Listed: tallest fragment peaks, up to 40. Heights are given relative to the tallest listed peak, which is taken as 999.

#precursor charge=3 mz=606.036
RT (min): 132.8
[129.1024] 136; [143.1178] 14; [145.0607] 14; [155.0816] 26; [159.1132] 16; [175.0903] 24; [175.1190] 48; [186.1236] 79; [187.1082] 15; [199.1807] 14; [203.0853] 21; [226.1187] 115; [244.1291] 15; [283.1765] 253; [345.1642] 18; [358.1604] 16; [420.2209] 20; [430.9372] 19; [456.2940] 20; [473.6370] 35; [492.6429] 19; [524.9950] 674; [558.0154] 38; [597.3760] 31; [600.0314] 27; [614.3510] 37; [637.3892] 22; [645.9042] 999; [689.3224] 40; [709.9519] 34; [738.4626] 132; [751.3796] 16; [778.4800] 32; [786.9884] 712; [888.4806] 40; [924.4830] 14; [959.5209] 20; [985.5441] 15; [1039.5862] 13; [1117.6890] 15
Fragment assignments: {"645.9042": "y12++", "786.9884": "y15++", "524.9950": "y15+++", "283.1765": "internal PGK", "738.4626": "y14++", "226.1187": "b3-H2O+", "186.1236": "internal GK", "175.1190": "y1+", "558.0154": "y16+++", "709.9519": "y13++", "778.4800": "y15-NH3++", "597.3760": "y11++", "600.0314": "precursor-H2O+++", "155.0816": "internal PG", "637.3892": "y12-NH3++", "456.2940": "y4+", "159.1132": "internal SV-CO", "187.1082": "internal SV", "244.1291": "b3+", "145.0607": "b2+"}
Leading candidate: GSVPGKPGALLNIRPALR
Confidence: 0.90
PTMs: none
Formula: C81H142N26O21
Calculated mass: 1815.0843 Da
Share of listed intensity explained: 86%
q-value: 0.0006
Order not fixed by the main ion series: G1-S2, G8-R14, P15-L17

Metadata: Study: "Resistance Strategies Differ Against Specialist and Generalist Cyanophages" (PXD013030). Sample details: organism: Synechococcus; treatment: cyanophage infection. The proteins underwent trypsin digestion. The fragmentation method was HCD, and the measurements were made on Q Exactive.